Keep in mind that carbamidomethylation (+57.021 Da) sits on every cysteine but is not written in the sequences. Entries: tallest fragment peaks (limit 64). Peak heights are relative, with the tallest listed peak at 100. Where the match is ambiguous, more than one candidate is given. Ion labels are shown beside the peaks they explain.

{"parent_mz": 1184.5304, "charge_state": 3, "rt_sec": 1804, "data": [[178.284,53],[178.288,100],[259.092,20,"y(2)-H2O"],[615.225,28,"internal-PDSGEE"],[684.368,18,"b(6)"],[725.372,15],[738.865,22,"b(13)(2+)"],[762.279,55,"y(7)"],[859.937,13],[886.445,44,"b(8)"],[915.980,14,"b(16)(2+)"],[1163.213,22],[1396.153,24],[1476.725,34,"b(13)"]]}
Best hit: LIRDGEAMPIENHLQLNDETEENQPDSGEEE (prob. 60%)

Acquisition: Taxonomy: Escherichia coli. The digestion used trypsin. Data acquired on Orbitrap Fusion Lumos.